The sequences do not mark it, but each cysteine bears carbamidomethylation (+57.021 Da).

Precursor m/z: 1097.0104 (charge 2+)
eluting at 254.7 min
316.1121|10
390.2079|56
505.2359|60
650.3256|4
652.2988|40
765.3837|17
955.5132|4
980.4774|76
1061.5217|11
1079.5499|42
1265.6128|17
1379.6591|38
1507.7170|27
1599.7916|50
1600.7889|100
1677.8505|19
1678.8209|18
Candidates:
1) EADEAGLQNWVSQLFN[Deamidated]GASR (prob. 99%)
Calculated monoisotopic mass: 2192.0134 Da
Precursor error: -3.3 ppm
Bonds covered: 11 of 19
Organism: Pseudomonas putida
Precursor neutral mass: 2192.006 Da
Assigned peaks: 316.11 [b(3)] | 390.21 [y(4)] | 505.24 [y(5)] | 652.30 [y(6)] | 765.38 [y(7)] | 980.48 [y(9)] | 1061.52 [y(10)-H2O] | 1079.55 [y(10)] | 1265.61 [y(11)] | 1379.66 [y(12)] | 1507.72 [y(13)] | 1677.85 [y(15)]

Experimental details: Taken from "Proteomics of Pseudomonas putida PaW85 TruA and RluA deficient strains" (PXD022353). Organism of origin: Pseudomonas putida KT2440. Experimental condition: strain: PaW85 (KT2440 isogenic); material: whole cells; genotype: wild type; medium: M9 glucose + casamino acids; time: mid-log phase. Enzyme: trypsin. MS used: LTQ Orbitrap XL.